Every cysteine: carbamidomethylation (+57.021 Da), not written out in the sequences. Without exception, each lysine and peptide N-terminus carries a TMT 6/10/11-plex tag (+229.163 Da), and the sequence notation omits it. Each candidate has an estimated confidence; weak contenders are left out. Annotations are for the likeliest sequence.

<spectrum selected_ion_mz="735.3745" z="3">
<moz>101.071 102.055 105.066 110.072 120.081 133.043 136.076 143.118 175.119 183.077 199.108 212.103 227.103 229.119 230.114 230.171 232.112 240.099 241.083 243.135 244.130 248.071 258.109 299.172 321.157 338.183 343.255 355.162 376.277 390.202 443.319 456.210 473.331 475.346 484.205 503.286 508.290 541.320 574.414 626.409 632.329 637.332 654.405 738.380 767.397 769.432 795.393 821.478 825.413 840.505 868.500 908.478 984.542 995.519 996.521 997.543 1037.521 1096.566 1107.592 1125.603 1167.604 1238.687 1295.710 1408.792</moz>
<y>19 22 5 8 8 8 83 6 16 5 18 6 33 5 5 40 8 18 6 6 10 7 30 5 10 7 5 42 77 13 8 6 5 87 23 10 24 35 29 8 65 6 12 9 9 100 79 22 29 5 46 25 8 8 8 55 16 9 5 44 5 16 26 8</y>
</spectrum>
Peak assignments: Y immonium 136.08, b4 795.39, b3 632.33, cleaved tag 230.17, y7 825.41, b5 908.48, y4 508.29, E immonium 102.06, b6 1037.52, y1 175.12, b1 390.20, y2-NH3 321.16, b2 503.29, y6 738.38, y10 1096.57, a4 767.40, y9 iso1 996.52, C(cam) immonium 133.04, y9 995.52, y2 338.18, y5 637.33, internal-ATG-H2O 212.10, y11 1167.60, internal-ATG 230.11
Putative IDs:
1. CIEYIEATGLSTEGIYR [high]
Modified residues: only the fixed ones
Error: -0.8 ppm
Intensity explained: 37%
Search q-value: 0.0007
From protein: Rho GTPase-activating protein 35 (ARHGAP35, Q9NRY4)
Location: 1268-1284
Protein's organism: Homo sapiens
Neutral mass: 2203.102 Da
Order not shown by the fragments: G9-L10, G14-I15

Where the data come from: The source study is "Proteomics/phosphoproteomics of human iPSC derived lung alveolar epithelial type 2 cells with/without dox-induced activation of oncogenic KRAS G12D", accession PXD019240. Species of origin: Homo sapiens. The sample: strain: iPSC line with NKX2-1 GFP and SFTPC tdTomato reporters; material: iPSC-derived alveolar epithelial type 2 cells; genotype: doxycycline-inducible KRAS G12D in AAVS1; extract: whole proteome; tmt mix: doxycycline vs vehicle. Protein cleavage by trypsin. The mass spectrometer used for acquisition was Q Exactive HF-X. Peaks come from MaxQuant's processed lists, in which most multiply charged fragments are given as 1+.